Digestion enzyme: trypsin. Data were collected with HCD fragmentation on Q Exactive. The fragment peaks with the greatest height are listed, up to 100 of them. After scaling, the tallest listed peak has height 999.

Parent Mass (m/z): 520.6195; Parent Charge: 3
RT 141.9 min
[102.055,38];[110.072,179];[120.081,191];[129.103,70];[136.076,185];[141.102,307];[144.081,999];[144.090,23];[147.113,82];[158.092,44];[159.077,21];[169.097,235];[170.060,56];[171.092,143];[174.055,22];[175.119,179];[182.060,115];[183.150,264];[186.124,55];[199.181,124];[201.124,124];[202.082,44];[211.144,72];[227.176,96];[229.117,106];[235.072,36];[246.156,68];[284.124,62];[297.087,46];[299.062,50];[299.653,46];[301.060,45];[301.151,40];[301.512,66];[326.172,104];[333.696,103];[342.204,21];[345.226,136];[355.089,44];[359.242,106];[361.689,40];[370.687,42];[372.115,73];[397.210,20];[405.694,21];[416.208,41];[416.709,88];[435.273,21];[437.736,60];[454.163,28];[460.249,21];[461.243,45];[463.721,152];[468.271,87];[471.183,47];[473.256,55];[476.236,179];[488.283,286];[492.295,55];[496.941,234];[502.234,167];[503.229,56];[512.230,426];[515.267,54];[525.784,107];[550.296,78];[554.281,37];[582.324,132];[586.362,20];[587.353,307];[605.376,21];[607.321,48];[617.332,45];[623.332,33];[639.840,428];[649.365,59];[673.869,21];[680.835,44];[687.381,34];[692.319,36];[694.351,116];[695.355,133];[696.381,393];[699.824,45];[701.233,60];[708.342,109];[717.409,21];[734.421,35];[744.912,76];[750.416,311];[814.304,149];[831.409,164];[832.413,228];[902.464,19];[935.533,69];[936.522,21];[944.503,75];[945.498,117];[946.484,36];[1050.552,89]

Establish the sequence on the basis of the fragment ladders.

Charge 3+ and m/z 520.6195 put the neutral mass of the precursor at 1558.837 Da.

Beginning at water plus a proton (19.018), read the y ions from the C-terminus:
y1 175.119: +156.101 = R
y2 246.156: +71.037 = A
y3 359.242: +113.086 = L/I
y4 488.283: +129.041 = E
y5 587.353: +99.070 = V
y6 750.416: +163.063 = Y
y7 935.533: +185.117 = K(+57.02)
y8 1050.552: +115.019 = D
Last y ion to whole peptide (MH+): 509.29 = residues not identified by this step

b ions read from the N-terminal end; the starting point is a proton (1.007):
b2 169.097: +168.090 = possibly A + P (order not shown)
b4 397.210: +228.113 = possibly D + L/I, or E + V, or M + P (order not shown)

From b 397.210, y 1050.552 and the neutral mass: 113.09 = L/I

Putting the steps together: <168.090><228.113>LDK(+57.02)YVELAR. This is not a full sequence. Leu and Ile weigh the same, so both are written L.

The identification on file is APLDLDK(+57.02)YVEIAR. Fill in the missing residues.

Gap 168.090 -> AP (168.090)
Gap 228.113 -> LD (228.111)
Whole peptide: calculated 1558.836 Da, measured 1558.837.

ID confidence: good
Identified fragments:
y(1)+ +R	175.119
y(2)+ +A	246.156
y(3)+ +I	359.242
y(4)+ +E	488.283
y(5)+ +V	587.353
y(6)+ +Y	750.416
y(7)+ +K(+57.02)	935.533
y(7)++	468.271
y(8)+ +D	1050.552
y(8)++	525.784
y(9)++ +L	582.324
y(10)++ +D	639.840
y(11)++ +L	696.381
y(12)++ +P	744.912
y(12)+++	496.941
b(2)+ +AP	169.097
b(4)+ +LD	397.210
y(1)-NH3+	158.092
y(11)-H2O++	687.381
a(2)+	141.102
internal PLD	326.172
internal LDL	342.204
internal PLDLD	554.281
imm E	102.055
imm Y	136.076